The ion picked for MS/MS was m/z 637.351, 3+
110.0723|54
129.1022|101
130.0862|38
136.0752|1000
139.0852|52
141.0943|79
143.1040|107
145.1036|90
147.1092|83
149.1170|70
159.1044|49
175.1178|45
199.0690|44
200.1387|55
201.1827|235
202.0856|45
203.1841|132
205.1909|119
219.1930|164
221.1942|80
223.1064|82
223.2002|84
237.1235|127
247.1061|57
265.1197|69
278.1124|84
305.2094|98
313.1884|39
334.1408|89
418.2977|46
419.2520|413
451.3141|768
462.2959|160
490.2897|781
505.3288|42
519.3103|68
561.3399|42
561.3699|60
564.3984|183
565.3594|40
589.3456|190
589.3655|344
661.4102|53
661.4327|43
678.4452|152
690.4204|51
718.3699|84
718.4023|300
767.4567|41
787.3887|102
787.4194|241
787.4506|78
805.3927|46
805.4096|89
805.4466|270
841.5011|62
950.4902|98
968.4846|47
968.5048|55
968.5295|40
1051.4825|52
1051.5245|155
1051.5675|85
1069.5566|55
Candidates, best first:
* (+304.21)-NAVESYTYNIK(+304.21)	very high
Chemical formula: C72[13C]14H136N20[15N]2O26 | Monoisotopic mass: 1909.0407 Da | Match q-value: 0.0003 | Source protein: Heat shock protein family A (Hsp70) member 2 (HSPA2, A0ABI8A679) | Residues: 543-553 | Species: Felis catus | Observed mass: 1909.031 Da
Fragment ions:
y(1): 451.3141
y(2): 564.3984
y(3): 678.4452
y(4): 841.5011
b(1): 419.2520
b(2): 490.2897
b(3): 589.3655
b(4): 718.4023
b(5): 805.4466
b(6): 968.5048
b(7): 1069.5566
y(3)-NH3: 661.4102
b(5)-H2O: 787.4194
b(6)-H2O: 950.4902
b(7)-H2O: 1051.5245
a(2): 462.2959
a(3): 561.3699
internal-YT-CO: 237.1235
internal-YT-H2O: 247.1061
internal-YT: 265.1197
internal-YN: 278.1124
imm. Y: 136.0752
whole tag: 305.2094

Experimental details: Organism: Felis catus. Sample details: time: 7 days post-infection. Protein cleavage by trypsin. Instrument = TripleTOF 5600.